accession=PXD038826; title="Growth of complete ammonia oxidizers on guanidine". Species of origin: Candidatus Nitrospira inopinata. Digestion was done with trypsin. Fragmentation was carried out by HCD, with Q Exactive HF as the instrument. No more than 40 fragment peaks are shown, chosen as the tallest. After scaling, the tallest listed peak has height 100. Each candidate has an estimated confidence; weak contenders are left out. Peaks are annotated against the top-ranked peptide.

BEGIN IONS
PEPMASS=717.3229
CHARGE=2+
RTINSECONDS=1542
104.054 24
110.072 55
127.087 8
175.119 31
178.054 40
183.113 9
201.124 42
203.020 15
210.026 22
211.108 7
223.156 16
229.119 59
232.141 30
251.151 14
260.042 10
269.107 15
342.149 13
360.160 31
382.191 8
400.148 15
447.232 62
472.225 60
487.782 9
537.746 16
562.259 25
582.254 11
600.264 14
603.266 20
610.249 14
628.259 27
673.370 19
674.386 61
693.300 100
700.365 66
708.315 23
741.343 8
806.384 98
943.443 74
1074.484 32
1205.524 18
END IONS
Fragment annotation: y1 +R 175.119, y4 +SNA 447.232, y5 +D 562.259, y6 +M 693.300, y7 +I 806.384, y8 +H 943.443, y8²⁺ 472.225, y9 +M 1074.484, y9²⁺ 537.746, y10 +M 1205.524, y10²⁺ 603.266, b2 +EV 229.119, b3 +M 360.160, b5 +MH 628.259, b6 +I 741.343, b2-H2O 211.108, b3-H2O 342.149, b5-H2O 610.249, a2 201.124, a5 600.264, parent-H2O²⁺ 708.315, int HI-CO 223.156, int HI 251.151, int MH 269.107, int MHI 382.191, int MMH 400.148, immonium M 104.054, immonium H 110.072
Match: EVMMHIMDSNAR, probability 0.99
Mods: none
Calculated monoisotopic mass: 1432.6261 Da
Share of listed intensity explained: 75%
Bonds covered: 8 of 11
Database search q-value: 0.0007
Precursor neutral mass: 1432.631 Da
Order not shown by the fragments: E1-V2, S9-A11